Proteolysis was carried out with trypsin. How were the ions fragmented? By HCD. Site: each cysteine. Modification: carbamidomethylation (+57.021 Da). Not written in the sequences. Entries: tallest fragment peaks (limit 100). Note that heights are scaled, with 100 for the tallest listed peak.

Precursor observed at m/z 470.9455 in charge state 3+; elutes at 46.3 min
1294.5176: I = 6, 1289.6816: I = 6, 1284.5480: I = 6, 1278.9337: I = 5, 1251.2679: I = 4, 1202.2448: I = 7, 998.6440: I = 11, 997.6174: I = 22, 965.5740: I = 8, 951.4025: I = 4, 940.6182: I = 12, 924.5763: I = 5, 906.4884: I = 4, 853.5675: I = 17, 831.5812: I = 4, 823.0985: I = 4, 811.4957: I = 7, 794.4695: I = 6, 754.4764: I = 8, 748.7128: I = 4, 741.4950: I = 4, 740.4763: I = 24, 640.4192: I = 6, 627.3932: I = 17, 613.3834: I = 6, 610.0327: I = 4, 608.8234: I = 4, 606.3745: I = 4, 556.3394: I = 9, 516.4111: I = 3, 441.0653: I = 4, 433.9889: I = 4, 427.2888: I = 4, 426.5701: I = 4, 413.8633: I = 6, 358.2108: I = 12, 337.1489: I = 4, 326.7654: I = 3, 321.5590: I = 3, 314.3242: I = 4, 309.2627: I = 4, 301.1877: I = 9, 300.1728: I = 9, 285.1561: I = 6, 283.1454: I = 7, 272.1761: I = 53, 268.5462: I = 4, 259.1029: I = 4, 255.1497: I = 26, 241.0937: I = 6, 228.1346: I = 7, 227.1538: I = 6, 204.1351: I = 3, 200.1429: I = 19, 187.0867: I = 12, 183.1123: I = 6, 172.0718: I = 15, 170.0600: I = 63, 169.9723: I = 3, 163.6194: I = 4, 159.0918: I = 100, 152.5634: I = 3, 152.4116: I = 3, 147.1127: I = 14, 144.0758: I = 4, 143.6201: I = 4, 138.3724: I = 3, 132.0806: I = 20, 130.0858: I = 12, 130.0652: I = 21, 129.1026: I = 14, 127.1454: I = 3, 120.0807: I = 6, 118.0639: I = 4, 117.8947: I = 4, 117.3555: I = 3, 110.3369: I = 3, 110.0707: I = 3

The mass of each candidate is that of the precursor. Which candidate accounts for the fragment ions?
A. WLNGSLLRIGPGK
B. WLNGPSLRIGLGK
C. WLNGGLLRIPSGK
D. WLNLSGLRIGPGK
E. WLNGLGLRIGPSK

Choice A (WLNGSLLRIGPGK).

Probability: 0.99
Assignments: 129.1026 (y1-H2O) | 130.0858 (y1-NH3) | 147.1127 (y1) | 159.0918 (imm(W)) | 204.1351 (y2) | 241.0937 (int NGS-H2O) | 259.1029 (int NGS) | 272.1761 (a2) | 285.1561 (int LNG) | 300.1728 (b2) | 301.1877 (y3) | 358.2108 (y4) | 427.2888 (y8(2+)) | 556.3394 (y11(2+)) | 627.3932 (y6) | 740.4763 (y7) | 853.5675 (y8) | 997.6174 (y10)